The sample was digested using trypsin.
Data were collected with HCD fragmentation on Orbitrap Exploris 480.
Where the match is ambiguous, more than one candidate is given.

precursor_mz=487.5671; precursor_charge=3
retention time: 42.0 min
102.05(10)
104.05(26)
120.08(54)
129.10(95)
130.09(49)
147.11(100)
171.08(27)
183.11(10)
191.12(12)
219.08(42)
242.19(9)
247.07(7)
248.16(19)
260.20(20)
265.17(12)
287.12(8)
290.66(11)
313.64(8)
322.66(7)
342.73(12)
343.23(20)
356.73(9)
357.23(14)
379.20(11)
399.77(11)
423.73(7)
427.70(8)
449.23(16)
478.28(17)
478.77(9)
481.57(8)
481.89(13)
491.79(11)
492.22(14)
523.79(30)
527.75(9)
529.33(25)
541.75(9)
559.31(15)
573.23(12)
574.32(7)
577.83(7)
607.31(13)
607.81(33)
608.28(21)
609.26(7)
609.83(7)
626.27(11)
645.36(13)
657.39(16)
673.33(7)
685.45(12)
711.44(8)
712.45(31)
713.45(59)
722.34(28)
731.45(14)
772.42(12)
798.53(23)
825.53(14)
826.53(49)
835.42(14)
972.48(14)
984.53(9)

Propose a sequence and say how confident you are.
DMNKHIDEVMTK - firm, 99%

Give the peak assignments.
  102.05 Imm-E
  104.05 Imm-M
  129.10 y(1)-H2O+
  130.09 y(1)-NH3+
  147.11 y(1)+
  219.08 a(2)+
  247.07 b(2)+
  248.16 y(2)+
  313.64 b(5)++
  379.20 y(3)+
  427.70 b(7)++
  449.23 y(11)+++
  481.57 parent-H2O+++
  481.89 parent-NH3+++
  492.22 b(8)++
  541.75 b(9)++
  607.31 y(5)+
  607.81 y(10)++
  626.27 b(5)+
  673.33 y(11)++
  722.34 y(6)+
  835.42 y(7)+
  972.48 y(8)+